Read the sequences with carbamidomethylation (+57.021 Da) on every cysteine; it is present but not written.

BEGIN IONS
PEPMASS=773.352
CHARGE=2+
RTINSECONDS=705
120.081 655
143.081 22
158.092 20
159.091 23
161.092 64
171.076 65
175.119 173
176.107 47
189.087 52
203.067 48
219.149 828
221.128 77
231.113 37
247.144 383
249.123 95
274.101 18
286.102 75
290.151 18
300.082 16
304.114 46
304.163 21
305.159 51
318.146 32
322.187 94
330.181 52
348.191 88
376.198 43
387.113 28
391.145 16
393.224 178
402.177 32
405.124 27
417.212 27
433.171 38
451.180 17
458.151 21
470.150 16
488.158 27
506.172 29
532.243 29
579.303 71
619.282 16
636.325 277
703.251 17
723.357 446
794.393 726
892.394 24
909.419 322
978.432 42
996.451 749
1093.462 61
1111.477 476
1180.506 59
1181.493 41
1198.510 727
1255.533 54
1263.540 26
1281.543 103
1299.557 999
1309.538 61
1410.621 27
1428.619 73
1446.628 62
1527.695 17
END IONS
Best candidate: VFTSDSDASGWAFR
Estimated confidence: 0.99
Modified residues: none; Share of listed intensity explained: 94%; Cleavages seen: 13 of 13; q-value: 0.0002; Residues whose order the peaks leave open: none
Fragment annotation:
y1	175.119
y2	322.187
y3	393.224
y4	579.303
y5	636.325
y6	723.357
y7	794.393
y8	909.419
y9	996.451
y10	1111.477
y11	1198.510
y12	1299.557
y13	1446.628
b2	247.144
b3	348.191
y1-NH3	158.092
y2-NH3	305.159
y3-NH3	376.198
y8-NH3	892.394
y9-H2O	978.432
y10-H2O	1093.462
y11-H2O	1180.506
y11-NH3	1181.493
y12-H2O	1281.543
y13-H2O	1428.619
b3-H2O	330.181
b4-H2O	417.212
b5-H2O	532.243
a2	219.149
internal-TS-CO	161.092
internal-TS-H2O	171.076
internal-TS	189.087
internal-SD	203.067
internal-FT-CO	221.128
internal-FT-H2O	231.113
internal-FT	249.123
internal-SDA	274.101
internal-TSD-H2O	286.102
internal-TSD	304.114
internal-TSDS	391.145
internal-ASGW	402.177
internal-SDSD	405.124
internal-FTSD	451.180
immonium F	120.081
immonium W	159.091

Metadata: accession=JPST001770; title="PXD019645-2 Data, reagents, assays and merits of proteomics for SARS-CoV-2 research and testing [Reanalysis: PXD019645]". Protein digestion was performed with trypsin. Run on Orbitrap Fusion Lumos.